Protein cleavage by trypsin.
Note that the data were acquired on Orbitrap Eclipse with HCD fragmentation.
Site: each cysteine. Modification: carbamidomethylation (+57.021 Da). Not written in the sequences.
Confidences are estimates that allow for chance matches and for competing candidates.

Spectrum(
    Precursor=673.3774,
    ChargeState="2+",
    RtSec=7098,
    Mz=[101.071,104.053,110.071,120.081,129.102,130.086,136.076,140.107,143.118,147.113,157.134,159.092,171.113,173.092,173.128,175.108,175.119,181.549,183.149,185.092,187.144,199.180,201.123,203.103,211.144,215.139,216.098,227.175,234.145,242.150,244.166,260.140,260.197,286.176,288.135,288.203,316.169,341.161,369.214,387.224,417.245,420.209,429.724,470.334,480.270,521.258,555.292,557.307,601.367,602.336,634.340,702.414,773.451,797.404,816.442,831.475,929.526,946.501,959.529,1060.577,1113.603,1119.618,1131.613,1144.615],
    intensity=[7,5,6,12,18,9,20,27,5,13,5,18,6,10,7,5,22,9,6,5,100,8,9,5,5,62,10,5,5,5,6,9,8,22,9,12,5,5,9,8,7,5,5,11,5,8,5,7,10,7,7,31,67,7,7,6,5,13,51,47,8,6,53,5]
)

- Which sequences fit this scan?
  TLATWATK(prop)ELR (very likely, 90%)

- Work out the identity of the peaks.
  159.09 [immonium W], 173.09 [internal AT], 175.12 [y1], 187.14 [a2], 215.14 [b2], 260.14 [internal TW-CO], 286.18 [b3], 288.14 [internal TW], 288.20 [y2], 369.21 [b4-H2O], 387.22 [b4], 417.25 [y3], 480.27 [y7²⁺], 555.29 [b5-H2O], 557.31 [y9-H2O²⁺], 601.37 [y4], 702.41 [y5], 773.45 [y6], 959.53 [y7], 1060.58 [y8], 1113.60 [y9-H2O], 1131.61 [y9]

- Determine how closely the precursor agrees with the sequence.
  m/z (calc) = 673.3774; error = +0.1 ppm.

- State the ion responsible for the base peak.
  That peak, m/z 187.144, is a2: the first 2 residues (TL), charge 1+, minus CO.